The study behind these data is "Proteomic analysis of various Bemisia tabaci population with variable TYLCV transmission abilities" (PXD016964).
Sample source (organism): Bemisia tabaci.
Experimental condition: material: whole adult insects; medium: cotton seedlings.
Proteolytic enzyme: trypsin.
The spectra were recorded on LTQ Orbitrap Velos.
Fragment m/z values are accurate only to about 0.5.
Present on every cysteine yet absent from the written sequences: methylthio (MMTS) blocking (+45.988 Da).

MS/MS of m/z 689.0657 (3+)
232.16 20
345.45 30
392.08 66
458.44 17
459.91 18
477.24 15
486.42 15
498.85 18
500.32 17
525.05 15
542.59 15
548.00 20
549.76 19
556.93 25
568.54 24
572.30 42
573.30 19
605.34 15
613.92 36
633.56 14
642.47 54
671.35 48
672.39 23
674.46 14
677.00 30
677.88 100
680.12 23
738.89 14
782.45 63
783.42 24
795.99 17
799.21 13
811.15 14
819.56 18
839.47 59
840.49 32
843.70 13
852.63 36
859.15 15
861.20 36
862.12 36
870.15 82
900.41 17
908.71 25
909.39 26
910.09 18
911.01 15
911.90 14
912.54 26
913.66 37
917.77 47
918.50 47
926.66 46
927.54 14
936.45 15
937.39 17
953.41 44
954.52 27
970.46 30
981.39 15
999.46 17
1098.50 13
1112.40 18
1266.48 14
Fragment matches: y2 = 232.16, y5 = 572.30, y7 = 782.45, y8 = 839.47, y9 = 953.41, y9 2+ = 477.24, y15 2+ = 819.56, y16 2+ = 870.15, y17 2+ = 926.66, b6 = 671.35, b8 = 912.54, b9 = 999.46, b9 2+ = 500.32, b10 2+ = 556.93, b11 2+ = 613.92, b12 2+ = 642.47, b16 2+ = 861.20, b17 2+ = 917.77, y9-NH3 = 936.45, b10-H2O 2+ = 548.00, b17-H2O 2+ = 908.71, y5 13C = 573.30, b6 13C = 672.39, y7 13C = 783.42, y8 13C = 840.49, y9 13C = 954.52
Suggested sequence: VNITDKQISLNGPLNIIGR
Probability correct: 99%
Lower-ranked matches: none
Formula: C90H157N27O28
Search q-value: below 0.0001
Precursor neutral mass: 2064.175 Da
Order not fixed by the main ion series: V1-N2, D5-K6, Q7-I8, P13-L14, N15-I16, G18-R19